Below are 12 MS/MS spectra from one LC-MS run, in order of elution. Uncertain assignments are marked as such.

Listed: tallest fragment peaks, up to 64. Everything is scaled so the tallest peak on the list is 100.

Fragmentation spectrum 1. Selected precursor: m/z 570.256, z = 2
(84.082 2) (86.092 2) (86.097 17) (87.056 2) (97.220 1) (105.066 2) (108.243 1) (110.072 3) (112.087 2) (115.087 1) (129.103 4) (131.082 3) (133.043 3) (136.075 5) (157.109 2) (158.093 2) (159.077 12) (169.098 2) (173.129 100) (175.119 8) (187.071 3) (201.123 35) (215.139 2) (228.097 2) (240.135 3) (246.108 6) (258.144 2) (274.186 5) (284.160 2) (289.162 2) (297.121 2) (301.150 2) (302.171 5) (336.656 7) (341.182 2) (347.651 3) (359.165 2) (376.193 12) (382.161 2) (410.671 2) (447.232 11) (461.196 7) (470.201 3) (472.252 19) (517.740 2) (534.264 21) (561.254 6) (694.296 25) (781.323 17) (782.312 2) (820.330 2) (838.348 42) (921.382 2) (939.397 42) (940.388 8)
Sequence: SLTGSC[+57.0215]SASNR - high
Monoisotopic mass: 1138.5037 Da
Backbone bonds with an ion: 9 of 10
Labelled peaks: 175.119 y1 +R, 289.162 y2 +N, 376.193 y3 +S, 447.232 y4 +A, 534.264 y5 +S, 694.296 y6 +C[+57.0215], 347.651 y6(2+), 781.323 y7 +S, 838.348 y8 +G, 939.397 y9 +T, 470.201 y9(2+), 201.123 b2 +SL, 302.171 b3 +T, 157.109 y1-H2O, 158.093 y1-NH3, 359.165 y3-NH3, 382.161 y7-H2O(2+), 820.330 y8-H2O, 410.671 y8-H2O(2+), 921.382 y9-H2O, 461.196 y9-H2O(2+), 517.740 y10-H2O(2+), 284.160 b3-H2O, 341.182 b4-H2O, 173.129 a2, 561.254 parent-H2O(2+), 131.082 int TG-CO, 159.077 int TG, 215.139 int LT, 228.097 int TGS-H2O, 246.108 int TGS, 86.097 Imm-L/I, 87.056 Imm-N, 112.087 Imm-R-NH3, 133.043 Imm-C(cam)

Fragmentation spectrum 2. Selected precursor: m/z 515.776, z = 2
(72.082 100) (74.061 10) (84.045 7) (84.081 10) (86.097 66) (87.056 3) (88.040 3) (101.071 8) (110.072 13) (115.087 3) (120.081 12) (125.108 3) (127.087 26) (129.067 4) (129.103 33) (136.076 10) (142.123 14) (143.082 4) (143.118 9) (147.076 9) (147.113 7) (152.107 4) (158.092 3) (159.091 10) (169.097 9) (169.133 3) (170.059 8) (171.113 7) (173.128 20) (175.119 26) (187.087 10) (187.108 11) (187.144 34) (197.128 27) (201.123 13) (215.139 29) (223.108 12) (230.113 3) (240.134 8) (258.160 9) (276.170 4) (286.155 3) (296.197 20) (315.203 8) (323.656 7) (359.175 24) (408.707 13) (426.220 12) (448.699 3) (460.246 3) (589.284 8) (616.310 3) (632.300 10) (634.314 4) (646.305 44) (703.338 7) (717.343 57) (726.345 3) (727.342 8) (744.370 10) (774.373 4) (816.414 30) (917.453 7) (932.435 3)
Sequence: LTVAGYHNR - very high
Monoisotopic mass: 1029.5356 Da
Backbone bonds with an ion: 7 of 8
Labelled peaks: 175.119 y1 +R, 426.220 y3 +HN, 589.284 y4 +Y, 646.305 y5 +G, 323.656 y5(2+), 717.343 y6 +A, 359.175 y6(2+), 816.414 y7 +V, 408.707 y7(2+), 917.453 y8 +T, 215.139 b2 +LT, 158.092 y1-NH3, 197.128 b2-H2O, 296.197 b3-H2O, 187.144 a2, 101.071 int AG-CO, 129.067 int AG, 143.118 int VA-CO, 171.113 int VA, 173.128 int TV-CO, 201.123 int TV, 72.082 Imm-V, 74.061 Imm-T, 86.097 Imm-L/I, 87.056 Imm-N, 110.072 Imm-H, 136.076 Imm-Y

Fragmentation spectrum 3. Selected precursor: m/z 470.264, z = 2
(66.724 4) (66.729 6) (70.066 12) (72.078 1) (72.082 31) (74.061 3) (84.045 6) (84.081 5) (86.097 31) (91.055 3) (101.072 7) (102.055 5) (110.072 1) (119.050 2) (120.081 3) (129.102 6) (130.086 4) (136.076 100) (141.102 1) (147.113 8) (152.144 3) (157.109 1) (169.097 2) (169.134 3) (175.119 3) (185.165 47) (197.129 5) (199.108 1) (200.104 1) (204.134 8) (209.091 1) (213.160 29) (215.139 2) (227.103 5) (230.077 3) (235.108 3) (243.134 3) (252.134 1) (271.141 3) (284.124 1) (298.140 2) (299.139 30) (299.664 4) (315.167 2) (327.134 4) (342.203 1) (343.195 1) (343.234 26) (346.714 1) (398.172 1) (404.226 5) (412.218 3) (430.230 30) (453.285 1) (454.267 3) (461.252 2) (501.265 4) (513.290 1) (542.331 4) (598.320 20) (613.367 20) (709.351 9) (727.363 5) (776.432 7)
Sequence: VLEPAPEGK - high
Monoisotopic mass: 938.5073 Da
Backbone bonds with an ion: 6 of 8
Labelled peaks: 147.113 y1 +K, 204.134 y2 +G, 430.230 y4 +PE, 501.265 y5 +A, 598.320 y6 +P, 299.664 y6(2+), 727.363 y7 +E, 213.160 b2 +VL, 342.203 b3 +E, 129.102 y1-H2O, 130.086 y1-NH3, 315.167 y3-H2O, 412.218 y4-H2O, 709.351 y7-H2O, 185.165 a2, 461.252 parent-H2O(2+), 141.102 int PA-CO, 169.097 int PA, 199.108 int EP-CO, 209.091 int EP-H2O, 215.139 int LE-CO, 227.103 int EP, 243.134 int LE, 284.124 int PEG, 298.140 int EPA, 70.066 Imm-P, 72.082 Imm-V, 84.045 Imm-E-H2O, 84.081 Imm-K-NH3, 86.097 Imm-L/I, 102.055 Imm-E

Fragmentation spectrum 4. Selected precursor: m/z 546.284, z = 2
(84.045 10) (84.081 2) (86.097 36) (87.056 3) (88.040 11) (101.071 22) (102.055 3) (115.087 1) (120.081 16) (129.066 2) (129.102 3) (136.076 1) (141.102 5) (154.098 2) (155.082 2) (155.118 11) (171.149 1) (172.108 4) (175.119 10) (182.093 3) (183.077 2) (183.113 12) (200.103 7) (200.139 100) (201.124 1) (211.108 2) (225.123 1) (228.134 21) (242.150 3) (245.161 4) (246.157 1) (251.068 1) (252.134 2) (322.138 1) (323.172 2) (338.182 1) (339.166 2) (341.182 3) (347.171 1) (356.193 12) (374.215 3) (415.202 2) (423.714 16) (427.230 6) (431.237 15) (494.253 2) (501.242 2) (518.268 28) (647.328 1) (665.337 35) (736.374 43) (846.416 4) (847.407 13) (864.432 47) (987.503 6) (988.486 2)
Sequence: NIQAFSGGAAR - very high
Monoisotopic mass: 1090.5520 Da
Backbone bonds with an ion: 8 of 10
Labelled peaks: 175.119 y1 +R, 246.157 y2 +A, 374.215 y4 +GA, 431.237 y5 +G, 518.268 y6 +S, 665.337 y7 +F, 736.374 y8 +A, 864.432 y9 +Q, 228.134 b2 +NI, 356.193 b3 +Q, 427.230 b4 +A, 846.416 b9, 501.242 y6-NH3, 647.328 y7-H2O, 847.407 y9-NH3, 423.714 y9-H2O(2+), 211.108 b2-NH3, 338.182 b3-H2O, 339.166 b3-NH3, 87.056 a1, 200.139 a2, 129.066 int GA, 172.108 int QA-CO, 200.103 int QA, 242.150 int IQ, 347.171 int QAF, 84.045 Imm-Q-NH3, 86.097 Imm-L/I, 101.071 Imm-Q, 120.081 Imm-F

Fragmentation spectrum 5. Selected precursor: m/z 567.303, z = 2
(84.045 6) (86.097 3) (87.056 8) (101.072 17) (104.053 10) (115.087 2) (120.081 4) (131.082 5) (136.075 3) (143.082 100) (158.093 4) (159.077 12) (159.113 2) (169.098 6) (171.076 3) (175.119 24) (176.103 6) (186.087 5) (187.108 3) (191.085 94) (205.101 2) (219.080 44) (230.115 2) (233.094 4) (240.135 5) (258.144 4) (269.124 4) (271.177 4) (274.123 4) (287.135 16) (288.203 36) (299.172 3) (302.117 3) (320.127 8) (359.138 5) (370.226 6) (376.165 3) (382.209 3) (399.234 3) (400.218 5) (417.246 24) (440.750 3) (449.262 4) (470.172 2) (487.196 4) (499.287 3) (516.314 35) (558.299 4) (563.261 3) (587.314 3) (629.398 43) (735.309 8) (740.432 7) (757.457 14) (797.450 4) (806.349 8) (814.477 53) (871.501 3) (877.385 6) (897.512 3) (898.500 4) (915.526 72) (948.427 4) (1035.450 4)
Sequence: SMTGQLVELR - very high
Monoisotopic mass: 1132.5910 Da
Backbone bonds with an ion: 8 of 9
Labelled peaks: 175.119 y1 +R, 288.203 y2 +L, 417.246 y3 +E, 516.314 y4 +V, 629.398 y5 +L, 757.457 y6 +Q, 814.477 y7 +G, 915.526 y8 +T, 219.080 b2 +SM, 320.127 b3 +T, 158.093 y1-NH3, 271.177 y2-NH3, 399.234 y3-H2O, 400.218 y3-NH3, 499.287 y4-NH3, 740.432 y6-NH3, 370.226 y6-H2O(2+), 797.450 y7-NH3, 897.512 y8-H2O, 898.500 y8-NH3, 449.262 y8-H2O(2+), 302.117 b3-H2O, 359.138 b4-H2O, 487.196 b5-H2O, 191.085 a2, 558.299 parent-H2O(2+), 131.082 int TG-CO, 159.077 int TG, 186.087 int GQ, 205.101 int MT-CO, 233.094 int MT, 269.124 int TGQ-H2O, 287.135 int TGQ, 299.172 int GQL, 84.045 Imm-E-H2O, 86.097 Imm-L/I, 101.072 Imm-Q, 104.053 Imm-M
Probable second peptide in the scan: VSAAAGDC[+57.0215]EVR [z=2] - 187.108 b2, 258.144 b3, 563.261 y4, 735.309 y6, 806.349 y7, 877.385 y8, 948.427 y9, 1035.450 y10

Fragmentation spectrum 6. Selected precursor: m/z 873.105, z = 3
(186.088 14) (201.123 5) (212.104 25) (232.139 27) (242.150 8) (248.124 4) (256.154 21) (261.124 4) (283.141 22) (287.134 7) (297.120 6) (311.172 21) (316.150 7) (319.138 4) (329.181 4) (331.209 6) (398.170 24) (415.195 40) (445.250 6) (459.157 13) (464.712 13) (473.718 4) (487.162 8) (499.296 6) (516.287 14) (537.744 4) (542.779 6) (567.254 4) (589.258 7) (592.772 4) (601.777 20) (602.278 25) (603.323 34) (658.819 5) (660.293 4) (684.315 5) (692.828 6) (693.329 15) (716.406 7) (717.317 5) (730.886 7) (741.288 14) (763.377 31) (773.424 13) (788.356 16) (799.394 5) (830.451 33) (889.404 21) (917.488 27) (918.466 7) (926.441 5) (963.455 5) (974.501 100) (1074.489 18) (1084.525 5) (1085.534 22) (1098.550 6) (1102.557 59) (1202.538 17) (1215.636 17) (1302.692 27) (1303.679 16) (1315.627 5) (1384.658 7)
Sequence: YPAAADAGATGQQLSIQGSGGLSANVGR - very high
Monoisotopic mass: 2616.2892 Da
Backbone bonds with an ion: 21 of 27
Labelled peaks: 232.139 y2 +GR, 331.209 y3 +V, 445.250 y4 +N, 516.287 y5 +A, 603.323 y6 +S, 716.406 y7 +L, 773.424 y8 +G, 830.451 y9 +G, 917.488 y10 +S, 974.501 y11 +G, 1102.557 y12 +Q, 1215.636 y13 +I, 1302.692 y14 +S, 261.124 b2 +YP, 589.258 b6, 660.293 b7 +A, 717.317 b8 +G, 788.356 b9 +A, 889.404 b10 +T, 1074.489 b12 +GQ, 1202.538 b13 +Q, 1315.627 b14 +L, 1085.534 y12-NH3, 542.779 y12-H2O(2+), 1384.658 b15-H2O, 186.088 int GQ, 201.123 int LS, 242.150 int QL, 287.134 int TGQ, 311.172 int PAAA, 329.181 int QLS, 415.195 int TGQQ

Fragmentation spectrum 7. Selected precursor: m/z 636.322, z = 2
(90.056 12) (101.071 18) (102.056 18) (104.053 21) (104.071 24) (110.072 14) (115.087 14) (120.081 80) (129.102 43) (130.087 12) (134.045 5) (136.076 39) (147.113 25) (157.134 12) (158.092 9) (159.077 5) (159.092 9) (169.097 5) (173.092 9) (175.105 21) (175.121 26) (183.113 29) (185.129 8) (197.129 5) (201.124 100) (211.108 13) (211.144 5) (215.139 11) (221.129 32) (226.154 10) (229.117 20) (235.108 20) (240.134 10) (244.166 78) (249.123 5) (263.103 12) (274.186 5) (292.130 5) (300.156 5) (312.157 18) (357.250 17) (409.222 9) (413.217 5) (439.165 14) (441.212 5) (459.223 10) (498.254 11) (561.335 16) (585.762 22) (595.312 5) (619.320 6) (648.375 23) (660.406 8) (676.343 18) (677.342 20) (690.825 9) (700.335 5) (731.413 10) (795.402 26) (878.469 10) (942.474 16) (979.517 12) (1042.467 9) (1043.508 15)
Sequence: EVTFM[+15.9949]YQLPK - very high
Monoisotopic mass: 1270.6268 Da
Backbone bonds with an ion: 7 of 9
Labelled peaks: 147.113 y1 +K, 244.166 y2 +P, 357.250 y3 +L, 648.375 y5 +YQ, 795.402 y6 +M[+15.9949], 942.474 y7 +F, 1043.508 y8 +T, 229.117 b2 +EV, 129.102 y1-H2O, 130.087 y1-NH3, 226.154 y2-H2O, 731.413 y6-CH4SO, 211.108 b2-H2O, 312.157 b3-H2O, 459.223 b4-H2O, 102.056 a1, 201.124 a2, 211.144 int LP, 221.129 int TF-CO, 249.123 int TF, 292.130 int YQ, 439.165 int M[+15.9949]YQ, 101.071 Imm-Q, 104.053 Imm-M, 120.081 Imm-F, 136.076 Imm-Y

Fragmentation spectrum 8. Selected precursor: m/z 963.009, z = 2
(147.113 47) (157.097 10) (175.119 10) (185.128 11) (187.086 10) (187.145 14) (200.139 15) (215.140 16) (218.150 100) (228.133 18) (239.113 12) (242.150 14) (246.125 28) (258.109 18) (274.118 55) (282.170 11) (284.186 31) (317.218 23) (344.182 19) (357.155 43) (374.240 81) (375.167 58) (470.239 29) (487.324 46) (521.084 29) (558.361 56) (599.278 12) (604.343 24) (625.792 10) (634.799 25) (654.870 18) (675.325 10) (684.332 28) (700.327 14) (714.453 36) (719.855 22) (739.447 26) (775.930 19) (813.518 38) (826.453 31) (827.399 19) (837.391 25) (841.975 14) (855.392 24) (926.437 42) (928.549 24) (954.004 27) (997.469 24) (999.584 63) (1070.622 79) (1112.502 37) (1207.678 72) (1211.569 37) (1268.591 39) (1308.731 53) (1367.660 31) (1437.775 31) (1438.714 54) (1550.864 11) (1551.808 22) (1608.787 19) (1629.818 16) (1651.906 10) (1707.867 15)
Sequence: SWTLETHAADVGVALGVAK - very high
Monoisotopic mass: 1924.0054 Da
Backbone bonds with an ion: 17 of 18
Labelled peaks: 147.113 y1 +K, 218.150 y2 +A, 317.218 y3 +V, 374.240 y4 +G, 487.324 y5 +L, 558.361 y6 +A, 714.453 y8 +GV, 813.518 y9 +V, 928.549 y10 +D, 999.584 y11 +A, 1070.622 y12 +A, 1207.678 y13 +H, 604.343 y13(2+), 1308.731 y14 +T, 654.870 y14(2+), 1437.775 y15 +E, 1550.864 y16 +L, 775.930 y16(2+), 1651.906 y17 +T, 826.453 y17(2+), 274.118 b2 +SW, 375.167 b3 +T, 855.392 b7, 926.437 b8 +A, 997.469 b9 +A, 1112.502 b10 +D, 1211.569 b11 +V, 1268.591 b12 +G, 634.799 b12(2+), 1367.660 b13 +V, 684.332 b13(2+), 719.855 b14(2+) +A, 1608.787 b16 +LG, 1707.867 b17 +V, 200.139 y2-H2O, 357.155 b3-H2O, 470.239 b4-H2O, 599.278 b5-H2O, 700.327 b6-H2O, 837.391 b7-H2O, 625.792 b12-H2O(2+), 675.325 b13-H2O(2+), 246.125 a2, 827.399 a7, 954.004 parent-H2O(2+), 157.097 int VG, 185.128 int AL, 187.145 int TL-CO, 215.140 int TL, 228.133 int GVA, 239.113 int TH, 242.150 int ALG, 258.109 int AAD, 344.182 int TLE

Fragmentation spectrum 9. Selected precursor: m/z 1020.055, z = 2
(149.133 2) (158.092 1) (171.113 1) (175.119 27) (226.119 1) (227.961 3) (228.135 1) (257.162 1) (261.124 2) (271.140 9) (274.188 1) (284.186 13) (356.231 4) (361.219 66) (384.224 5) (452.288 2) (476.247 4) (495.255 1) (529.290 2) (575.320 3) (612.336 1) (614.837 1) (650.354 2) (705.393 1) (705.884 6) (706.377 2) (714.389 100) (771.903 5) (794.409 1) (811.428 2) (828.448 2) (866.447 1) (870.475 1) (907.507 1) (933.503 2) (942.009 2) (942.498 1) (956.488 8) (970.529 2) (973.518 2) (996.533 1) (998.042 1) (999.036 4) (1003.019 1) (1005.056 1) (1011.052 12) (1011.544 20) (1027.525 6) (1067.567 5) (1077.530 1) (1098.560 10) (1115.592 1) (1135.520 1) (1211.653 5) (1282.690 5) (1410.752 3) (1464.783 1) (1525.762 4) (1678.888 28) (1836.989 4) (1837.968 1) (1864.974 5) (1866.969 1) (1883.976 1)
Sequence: VGNLLDQALAAGANRVDSVR - very high
Monoisotopic mass: 2038.0919 Da
Backbone bonds with an ion: 14 of 19
Labelled peaks: 175.119 y1 +R, 274.188 y2 +V, 361.219 y3 +S, 476.247 y4 +D, 575.320 y5 +V, 973.518 y9, 1115.592 y11 +AA, 614.837 y12(2+) +L, 650.354 y13(2+) +A, 714.389 y14(2+) +Q, 771.903 y15(2+) +D, 828.448 y16(2+) +L, 942.009 y18(2+) +NL, 271.140 b3 +VGN, 384.224 b4 +L, 612.336 b6 +LD, 811.428 b8 +QA, 1464.783 b15, 1678.888 b17 +VD, 1864.974 b19 +SV, 158.092 y1-NH3, 257.162 y2-NH3, 956.488 y9-NH3, 1027.525 y10-NH3, 1098.560 y11-NH3, 1211.653 y12-NH3, 1282.690 y13-NH3, 1410.752 y14-NH3, 1525.762 y15-NH3, 933.503 y18-NH3(2+), 794.409 b8-NH3, 356.231 a4, 1836.989 a19, 1011.052 parent-H2O(2+), 1011.544 parent-NH3(2+), 228.135 int NL

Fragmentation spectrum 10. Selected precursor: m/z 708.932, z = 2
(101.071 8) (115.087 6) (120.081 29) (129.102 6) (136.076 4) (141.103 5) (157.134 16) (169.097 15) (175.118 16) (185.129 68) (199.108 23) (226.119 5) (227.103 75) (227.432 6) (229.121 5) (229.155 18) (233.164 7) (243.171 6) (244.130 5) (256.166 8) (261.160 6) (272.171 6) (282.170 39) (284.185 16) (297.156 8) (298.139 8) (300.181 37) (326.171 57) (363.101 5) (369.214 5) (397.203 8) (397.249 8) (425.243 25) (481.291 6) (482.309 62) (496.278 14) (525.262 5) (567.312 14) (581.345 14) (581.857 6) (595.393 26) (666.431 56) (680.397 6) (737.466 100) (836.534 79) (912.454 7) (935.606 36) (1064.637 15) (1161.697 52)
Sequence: LAAPEVVAAIPLPR - very high
Monoisotopic mass: 1415.8500 Da
Backbone bonds with an ion: 11 of 13
Labelled peaks: 175.118 y1 +R, 272.171 y2 +P, 482.309 y4 +PL, 595.393 y5 +I, 666.431 y6 +A, 737.466 y7 +A, 836.534 y8 +V, 935.606 y9 +V, 1064.637 y10 +E, 1161.697 y11 +P, 185.129 b2 +LA, 256.166 b3 +A, 680.397 b7, 157.134 a2, 141.103 int AP-CO, 169.097 int AP, 199.108 int PE-CO, 227.103 int PE, 298.139 int APE, 326.171 int PEV, 496.278 int PEVVA, 567.312 int PEVVAA

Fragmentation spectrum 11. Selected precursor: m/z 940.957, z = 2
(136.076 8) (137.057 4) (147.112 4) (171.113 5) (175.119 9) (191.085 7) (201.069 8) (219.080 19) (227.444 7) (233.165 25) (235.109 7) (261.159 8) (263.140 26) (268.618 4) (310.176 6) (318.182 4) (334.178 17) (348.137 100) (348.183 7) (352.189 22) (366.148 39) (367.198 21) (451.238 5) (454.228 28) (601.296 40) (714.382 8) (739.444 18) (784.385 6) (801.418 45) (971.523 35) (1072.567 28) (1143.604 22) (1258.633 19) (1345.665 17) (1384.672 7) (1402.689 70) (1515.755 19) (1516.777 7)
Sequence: MSFLGSDATGISIFSGYK - low or MSFLGSDATGISLFSGYK - low
I/L variants: identical fragment masses.
Labelled peaks (best match): 147.112 y1 +K, 310.176 y2 +Y, 367.198 y3 +G, 454.228 y4 +S, 601.296 y5 +F, 714.382 y6 +I, 801.418 y7 +S, 971.523 y9 +GI, 1072.567 y10 +T, 1143.604 y11 +A, 1258.633 y12 +D, 1345.665 y13 +S, 1402.689 y14 +G, 1515.755 y15 +L, 219.080 b2 +MS, 366.148 b3 +F, 784.385 y7-NH3, 1384.672 y14-H2O, 201.069 b2-H2O, 348.137 b3-H2O, 191.085 a2, 171.113 int LG, 233.165 int FL-CO, 235.109 int SF, 261.159 int FL, 318.182 int FLG, 136.076 Imm-Y

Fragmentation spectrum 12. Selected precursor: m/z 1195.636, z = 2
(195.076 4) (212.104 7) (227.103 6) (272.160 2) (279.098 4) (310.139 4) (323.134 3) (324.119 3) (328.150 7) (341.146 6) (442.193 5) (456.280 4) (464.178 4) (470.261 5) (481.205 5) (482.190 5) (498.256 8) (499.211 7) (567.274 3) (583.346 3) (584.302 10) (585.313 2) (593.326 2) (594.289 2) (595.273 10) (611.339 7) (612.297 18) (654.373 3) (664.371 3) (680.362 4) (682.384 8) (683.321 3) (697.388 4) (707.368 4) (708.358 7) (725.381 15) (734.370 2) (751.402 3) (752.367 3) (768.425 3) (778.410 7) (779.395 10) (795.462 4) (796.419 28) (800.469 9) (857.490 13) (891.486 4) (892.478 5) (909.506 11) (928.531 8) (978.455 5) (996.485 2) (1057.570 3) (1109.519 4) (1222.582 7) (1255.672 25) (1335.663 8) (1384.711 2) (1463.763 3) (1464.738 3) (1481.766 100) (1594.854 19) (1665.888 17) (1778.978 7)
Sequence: NPETGLLALPEPTEAGPAQMLIK - very high
Monoisotopic mass: 2389.2563 Da
Backbone bonds with an ion: 14 of 22
Labelled peaks: 800.469 y7, 857.490 y8 +G, 928.531 y9 +A, 1057.570 y10 +E, 1255.672 y12 +PT, 1384.711 y13 +E, 1481.766 y14 +P, 1594.854 y15 +L, 1665.888 y16 +A, 1778.978 y17 +L, 212.104 b2 +NP, 341.146 b3 +E, 442.193 b4 +T, 499.211 b5 +G, 612.297 b6 +L, 725.381 b7 +L, 796.419 b8 +A, 909.506 b9 +L, 1463.763 y14-H2O, 1464.738 y14-NH3, 195.076 b2-NH3, 323.134 b3-H2O, 324.119 b3-NH3, 481.205 b5-H2O, 482.190 b5-NH3, 594.289 b6-H2O, 595.273 b6-NH3, 707.368 b7-H2O, 708.358 b7-NH3, 778.410 b8-H2O, 779.395 b8-NH3, 891.486 b9-H2O, 892.478 b9-NH3, 584.302 a6, 697.388 a7, 768.425 a8, 227.103 int PE, 272.160 int TGL, 310.139 int PET-H2O, 328.150 int PET, 498.256 int PETGL, 611.339 int PETGLL

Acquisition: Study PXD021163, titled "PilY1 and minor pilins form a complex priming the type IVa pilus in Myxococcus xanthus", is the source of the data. The specimen is from Myxococcus xanthus DK 1622. Sample details: strain: DK1622 derivative. The enzyme used for digestion was trypsin. Tandem mass spectra were obtained on Q Exactive.